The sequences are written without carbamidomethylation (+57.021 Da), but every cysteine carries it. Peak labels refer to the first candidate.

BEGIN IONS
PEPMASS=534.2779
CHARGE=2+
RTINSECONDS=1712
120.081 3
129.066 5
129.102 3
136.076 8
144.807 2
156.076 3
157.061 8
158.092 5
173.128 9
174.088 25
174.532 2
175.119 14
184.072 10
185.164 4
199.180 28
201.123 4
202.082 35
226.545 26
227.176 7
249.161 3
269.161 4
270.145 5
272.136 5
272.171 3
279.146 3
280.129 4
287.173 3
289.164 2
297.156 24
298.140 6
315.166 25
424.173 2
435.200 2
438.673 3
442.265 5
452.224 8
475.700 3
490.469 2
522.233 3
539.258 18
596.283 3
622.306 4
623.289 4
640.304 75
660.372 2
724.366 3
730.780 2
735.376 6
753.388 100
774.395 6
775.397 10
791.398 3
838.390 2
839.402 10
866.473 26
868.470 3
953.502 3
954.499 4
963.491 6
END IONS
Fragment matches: y1 +R = 175.119, y2 +N = 289.164, y3 +Y = 452.224, y4 +S = 539.258, y5 +T = 640.304, y6 +I = 753.388, y7 +I = 866.473, y8 +S = 953.502, b2 +NS = 202.082, b3 +I = 315.166, y1-NH3 = 158.092, y2-NH3 = 272.136, y3-NH3 = 435.200, y4-NH3 = 522.233, y6-H2O = 735.376, b2-H2O = 184.072, b3-H2O = 297.156, b3-NH3 = 298.140, a2 = 174.088, a3 = 287.173, internal SI-CO = 173.128, internal II-CO = 199.180, internal SI = 201.123, internal II = 227.176, immonium Y = 136.076, y8 13C = 954.499
Assignment: NSIITSYNR (0.99)
Formula: C45H74N14O16
Monoisotopic mass: 1066.5407 Da
Cleavages seen: 8 of 8
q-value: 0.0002

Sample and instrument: Organism(s): Fomitopsis pinicola. Digest: trypsin. For these measurements the instrument was Orbitrap Exploris 480.